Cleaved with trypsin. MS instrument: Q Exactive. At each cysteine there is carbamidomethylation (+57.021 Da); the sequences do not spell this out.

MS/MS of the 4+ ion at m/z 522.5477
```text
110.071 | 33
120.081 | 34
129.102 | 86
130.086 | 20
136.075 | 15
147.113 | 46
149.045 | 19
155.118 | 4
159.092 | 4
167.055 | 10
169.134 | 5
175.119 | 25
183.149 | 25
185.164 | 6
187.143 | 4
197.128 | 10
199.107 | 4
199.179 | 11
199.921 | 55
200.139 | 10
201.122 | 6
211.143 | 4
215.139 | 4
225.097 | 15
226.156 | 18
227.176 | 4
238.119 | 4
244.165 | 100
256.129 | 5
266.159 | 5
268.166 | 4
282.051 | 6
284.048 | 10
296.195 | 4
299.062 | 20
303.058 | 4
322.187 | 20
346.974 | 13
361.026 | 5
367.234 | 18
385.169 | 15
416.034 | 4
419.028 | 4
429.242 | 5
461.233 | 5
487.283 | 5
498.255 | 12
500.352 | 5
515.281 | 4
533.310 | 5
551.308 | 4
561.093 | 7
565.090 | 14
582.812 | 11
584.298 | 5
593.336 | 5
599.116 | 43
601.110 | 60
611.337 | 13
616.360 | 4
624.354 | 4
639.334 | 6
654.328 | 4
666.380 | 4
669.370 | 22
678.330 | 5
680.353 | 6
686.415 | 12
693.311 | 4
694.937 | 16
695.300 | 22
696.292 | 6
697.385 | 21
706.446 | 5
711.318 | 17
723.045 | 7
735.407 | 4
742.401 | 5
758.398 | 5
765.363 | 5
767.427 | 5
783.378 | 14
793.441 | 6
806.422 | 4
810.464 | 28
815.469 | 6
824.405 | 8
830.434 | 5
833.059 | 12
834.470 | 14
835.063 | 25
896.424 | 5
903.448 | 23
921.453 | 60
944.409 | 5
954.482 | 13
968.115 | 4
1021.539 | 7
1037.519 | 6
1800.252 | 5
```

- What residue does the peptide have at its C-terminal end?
  Lysine [K].

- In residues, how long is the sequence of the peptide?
  Its length is 19 residues.

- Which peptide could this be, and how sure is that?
  AKPGTELLIPICGLHKDPK
Confidence in the match: 99%

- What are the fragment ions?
  immonium H: 110.071
y1-H2O: 129.102
y1-NH3: 130.086
y1: 147.113
b2: 200.139
y2-H2O: 226.156
internal-PGT-H2O: 238.119
y2: 244.165
internal-PGT: 256.129
internal-PGTE: 385.169
y4: 487.283
internal-PGTEL: 498.255
y10²⁺: 582.812
b6: 584.298
internal-PGTELL: 611.337
y5: 624.354
b7-NH3: 680.353
b7: 697.385
b8-NH3: 793.441
b8: 810.464
y8: 954.482

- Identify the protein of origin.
  Cytochrome P450 9e2 (LOC724211, A0A7M7FYK6), residues 387 to 405.